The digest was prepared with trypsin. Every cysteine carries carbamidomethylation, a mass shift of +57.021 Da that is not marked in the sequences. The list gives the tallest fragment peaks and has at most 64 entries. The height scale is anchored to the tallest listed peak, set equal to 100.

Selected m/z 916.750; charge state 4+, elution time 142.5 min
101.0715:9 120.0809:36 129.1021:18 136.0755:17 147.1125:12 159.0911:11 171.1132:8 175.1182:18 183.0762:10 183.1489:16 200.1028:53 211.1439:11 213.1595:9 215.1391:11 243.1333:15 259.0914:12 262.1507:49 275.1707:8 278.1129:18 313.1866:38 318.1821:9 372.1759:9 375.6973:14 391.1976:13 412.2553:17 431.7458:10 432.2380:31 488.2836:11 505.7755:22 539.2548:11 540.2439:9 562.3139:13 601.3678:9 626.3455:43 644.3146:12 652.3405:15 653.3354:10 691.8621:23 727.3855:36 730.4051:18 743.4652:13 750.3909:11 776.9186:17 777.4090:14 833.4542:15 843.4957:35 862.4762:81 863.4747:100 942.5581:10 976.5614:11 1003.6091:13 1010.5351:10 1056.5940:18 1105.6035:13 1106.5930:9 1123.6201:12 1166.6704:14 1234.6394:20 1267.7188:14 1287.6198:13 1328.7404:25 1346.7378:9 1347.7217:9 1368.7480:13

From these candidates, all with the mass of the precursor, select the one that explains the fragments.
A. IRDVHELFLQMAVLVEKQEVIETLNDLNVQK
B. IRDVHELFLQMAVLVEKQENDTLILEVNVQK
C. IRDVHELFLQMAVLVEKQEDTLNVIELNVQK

Candidate C. How many b and y ions does each candidate match? 18 for A, 18 for B and 21 for C.

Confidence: 99%
Fragment annotation: 147.1125 (y1), 275.1707 (y2), 488.2836 (y4), 601.3678 (y5), 730.4051 (y6), 843.4957 (y7), 942.5581 (y8), 1056.5940 (y9), 750.3909 (b6), 375.6973 (b6++), 863.4747 (b7), 432.2380 (b7++), 1010.5351 (b8), 505.7755 (b8++), 1123.6201 (b9), 562.3139 (b9++), 626.3455 (b10++), 691.8621 (b11++), 727.3855 (b12++), 776.9186 (b13++), 833.4542 (b14++), 129.1021 (y1-H2O), 1368.7480 (y12-NH3), 1105.6035 (b9-H2O), 1106.5930 (b9-NH3), 1234.6394 (b10-NH3), 171.1132 (internal-AV), 213.1595 (internal-VL), 215.1391 (internal-TL), 243.1333 (internal-EL), 101.0715 (imm(Q)), 120.0809 (imm(F))